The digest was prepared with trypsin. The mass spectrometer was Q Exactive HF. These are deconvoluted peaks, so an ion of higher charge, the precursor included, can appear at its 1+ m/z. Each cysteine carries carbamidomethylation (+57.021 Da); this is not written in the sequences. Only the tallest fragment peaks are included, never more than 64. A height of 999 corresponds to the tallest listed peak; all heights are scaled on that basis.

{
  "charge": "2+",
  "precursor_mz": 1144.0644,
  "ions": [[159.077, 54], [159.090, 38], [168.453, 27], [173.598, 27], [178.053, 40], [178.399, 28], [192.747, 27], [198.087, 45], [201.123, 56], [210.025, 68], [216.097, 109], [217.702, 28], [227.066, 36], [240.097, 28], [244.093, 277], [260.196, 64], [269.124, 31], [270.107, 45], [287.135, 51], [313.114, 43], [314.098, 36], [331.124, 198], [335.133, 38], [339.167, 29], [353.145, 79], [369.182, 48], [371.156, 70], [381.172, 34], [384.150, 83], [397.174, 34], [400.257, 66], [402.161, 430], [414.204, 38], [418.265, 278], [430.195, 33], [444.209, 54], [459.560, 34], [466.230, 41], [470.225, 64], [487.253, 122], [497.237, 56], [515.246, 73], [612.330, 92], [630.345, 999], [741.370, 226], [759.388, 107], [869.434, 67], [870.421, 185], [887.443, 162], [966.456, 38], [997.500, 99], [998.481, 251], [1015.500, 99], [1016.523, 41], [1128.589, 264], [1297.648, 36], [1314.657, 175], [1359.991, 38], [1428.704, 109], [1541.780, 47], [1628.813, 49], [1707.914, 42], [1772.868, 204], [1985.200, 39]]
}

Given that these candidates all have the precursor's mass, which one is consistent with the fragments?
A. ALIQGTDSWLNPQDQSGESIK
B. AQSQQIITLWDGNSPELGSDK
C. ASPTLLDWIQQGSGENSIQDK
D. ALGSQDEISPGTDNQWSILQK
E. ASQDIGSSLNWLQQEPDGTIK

E (ASQDIGSSLNWLQQEPDGTIK).

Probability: 0.99
Fragment matches: 630.35 y6, 402.16 b4, 418.27 y4, 244.09 internal-QD, 1128.59 y10, 998.48 y9-NH3, 741.37 y7-H2O, 1772.87 y16, 331.12 internal-SQD, 870.42 y8-NH3, 1314.66 y11, 887.44 y8, 487.25 a5, 216.10 internal-SQ, 1428.70 y12, 759.39 y7, 1015.50 y9, 997.50 y9-H2O, 612.33 y6-H2O, 384.15 b4-H2O, 515.25 b5, 371.16 internal-PDGT, 869.43 y8-H2O, 400.26 y4-H2O, 260.20 y2, 497.24 b5-H2O, 201.12 internal-SL, 159.08 b2, 444.21 internal-SQDI, 287.14 b3, 1628.81 y14, 1541.78 y13, 198.09 internal-SQ-H2O, 270.11 b3-NH3, 313.11 internal-SQD-H2O, 159.09 Imm-W, 1297.65 y11-NH3, 269.12 b3-H2O